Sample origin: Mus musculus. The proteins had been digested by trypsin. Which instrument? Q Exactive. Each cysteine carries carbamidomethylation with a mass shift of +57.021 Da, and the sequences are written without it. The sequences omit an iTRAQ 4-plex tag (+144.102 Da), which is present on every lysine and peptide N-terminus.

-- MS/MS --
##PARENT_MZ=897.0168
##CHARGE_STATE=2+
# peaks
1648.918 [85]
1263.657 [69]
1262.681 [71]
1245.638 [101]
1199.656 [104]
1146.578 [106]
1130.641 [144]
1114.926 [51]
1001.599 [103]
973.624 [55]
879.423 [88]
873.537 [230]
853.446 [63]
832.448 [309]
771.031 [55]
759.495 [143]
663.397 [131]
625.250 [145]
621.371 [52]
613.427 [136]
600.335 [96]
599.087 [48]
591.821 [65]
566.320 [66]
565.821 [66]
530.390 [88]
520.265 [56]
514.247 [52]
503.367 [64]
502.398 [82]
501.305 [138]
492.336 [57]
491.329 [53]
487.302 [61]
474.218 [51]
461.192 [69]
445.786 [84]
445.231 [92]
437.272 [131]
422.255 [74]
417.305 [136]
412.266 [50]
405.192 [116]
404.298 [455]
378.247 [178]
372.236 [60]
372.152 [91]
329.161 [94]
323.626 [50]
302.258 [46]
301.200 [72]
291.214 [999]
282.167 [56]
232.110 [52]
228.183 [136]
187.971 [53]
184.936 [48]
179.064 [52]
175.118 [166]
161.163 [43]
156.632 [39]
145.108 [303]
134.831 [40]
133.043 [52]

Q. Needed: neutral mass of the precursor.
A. 1792.019 Da [(m/z − 1.00728) × 2].

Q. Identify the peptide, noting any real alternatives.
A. KLTQNQECVLK (prob. 99%)

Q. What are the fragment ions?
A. Imm-C(cam) 133.043, whole tag 145.108, y1 291.214, int(NQE) 372.152, y2 404.298, b1 417.305, b5++ 437.272, b6++ 501.305, a2 502.398, y3 503.367, b2 530.390, b7++ 565.821, b7++ isotope 566.320, b3-H2O 613.427, y4 663.397, b4 759.495, b5 873.537, b6 1001.599, b7 1130.641, y9-H2O 1245.638, y9 1263.657

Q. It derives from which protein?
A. Coiled-coil domain-containing protein 136 (Ccdc136, Q3TVA9), residues 625 to 635.

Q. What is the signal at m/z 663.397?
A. The ion observed at m/z 663.397 is y4. It represents the last 4 residues (CVLK), charge 1+.

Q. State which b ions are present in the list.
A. b1, b2, b4, b5, b6 and b7.